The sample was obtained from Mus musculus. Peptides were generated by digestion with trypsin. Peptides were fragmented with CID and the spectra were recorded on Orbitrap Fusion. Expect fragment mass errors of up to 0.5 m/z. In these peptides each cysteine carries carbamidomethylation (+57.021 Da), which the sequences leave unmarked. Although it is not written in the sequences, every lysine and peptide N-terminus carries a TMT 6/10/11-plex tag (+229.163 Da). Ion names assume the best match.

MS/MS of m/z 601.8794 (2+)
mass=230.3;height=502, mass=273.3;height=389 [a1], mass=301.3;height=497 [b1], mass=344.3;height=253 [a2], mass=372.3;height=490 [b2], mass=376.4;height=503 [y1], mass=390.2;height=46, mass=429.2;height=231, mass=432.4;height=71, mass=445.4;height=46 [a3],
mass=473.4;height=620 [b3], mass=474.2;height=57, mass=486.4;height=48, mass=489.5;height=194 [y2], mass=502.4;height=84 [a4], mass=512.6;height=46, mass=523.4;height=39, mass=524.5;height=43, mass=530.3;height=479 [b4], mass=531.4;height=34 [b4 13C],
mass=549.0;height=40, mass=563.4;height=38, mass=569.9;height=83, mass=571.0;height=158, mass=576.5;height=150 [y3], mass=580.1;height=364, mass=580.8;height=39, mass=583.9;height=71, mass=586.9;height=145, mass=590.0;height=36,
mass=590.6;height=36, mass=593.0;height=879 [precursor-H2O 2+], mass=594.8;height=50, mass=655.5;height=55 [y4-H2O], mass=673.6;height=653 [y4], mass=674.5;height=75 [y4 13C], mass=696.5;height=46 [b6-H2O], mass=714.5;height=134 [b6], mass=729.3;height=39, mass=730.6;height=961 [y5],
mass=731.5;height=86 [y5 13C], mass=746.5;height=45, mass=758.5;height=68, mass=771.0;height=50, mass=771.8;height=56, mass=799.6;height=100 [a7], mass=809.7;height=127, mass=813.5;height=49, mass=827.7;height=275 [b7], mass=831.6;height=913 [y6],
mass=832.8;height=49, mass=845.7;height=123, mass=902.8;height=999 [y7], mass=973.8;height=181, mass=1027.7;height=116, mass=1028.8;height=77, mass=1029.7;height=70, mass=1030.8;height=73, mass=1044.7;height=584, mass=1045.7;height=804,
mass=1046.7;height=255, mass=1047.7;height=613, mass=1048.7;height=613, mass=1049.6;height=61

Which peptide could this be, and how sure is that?
1) AATGPSIK, high, 99%